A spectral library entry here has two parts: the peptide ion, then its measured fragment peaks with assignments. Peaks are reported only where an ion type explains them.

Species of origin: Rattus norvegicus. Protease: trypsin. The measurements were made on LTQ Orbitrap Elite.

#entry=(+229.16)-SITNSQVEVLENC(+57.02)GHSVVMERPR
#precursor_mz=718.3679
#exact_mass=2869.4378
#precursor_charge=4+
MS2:
101.071 (34) = imm Q
110.071 (100) = imm H
175.119 (25) = y1
187.108 (47) = internal SV
216.098 (28) = internal TN
229.118 (38) = internal VE
230.170 (50) = whole tag
272.172 (32) = y2
430.286 (71) = b2
531.334 (72) = b3
645.378 (94) = b4
714.398 (24) = b5-H2O
721.344 (46) = y12^2
732.409 (43) = b5
785.872 (93) = y13^2
842.405 (71) = y14^2
860.468 (81) = b6
891.941 (51) = y15^2
956.458 (71) = y16^2
1005.997 (32) = y17^2
Match confidence: 0.99